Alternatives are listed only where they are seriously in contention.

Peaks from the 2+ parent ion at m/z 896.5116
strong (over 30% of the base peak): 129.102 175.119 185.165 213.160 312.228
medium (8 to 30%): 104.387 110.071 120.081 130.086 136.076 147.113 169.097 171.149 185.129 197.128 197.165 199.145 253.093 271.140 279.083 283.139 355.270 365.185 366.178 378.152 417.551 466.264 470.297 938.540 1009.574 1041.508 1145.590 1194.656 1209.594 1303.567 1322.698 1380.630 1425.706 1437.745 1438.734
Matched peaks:
175.12 y1
938.54 y9
1009.57 y10
1194.66 y12
1437.75 y14
355.27 b3
470.30 b4
271.14 NVG internal
Peptide: KLLDQGQAGD[Dehydrated]NVGILLR
Posterior probability: 0.35
Not ruled out: anything else (0.65)

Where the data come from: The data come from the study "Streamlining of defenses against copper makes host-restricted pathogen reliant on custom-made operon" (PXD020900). The sample comes from Bordetella bronchiseptica. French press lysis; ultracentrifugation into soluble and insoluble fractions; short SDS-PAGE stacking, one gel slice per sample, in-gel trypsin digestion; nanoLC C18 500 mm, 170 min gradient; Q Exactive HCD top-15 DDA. Recorded for this sample: material: cells; medium: Stainer-Scholte medium. Protease used: trypsin. Instrument: Q Exactive.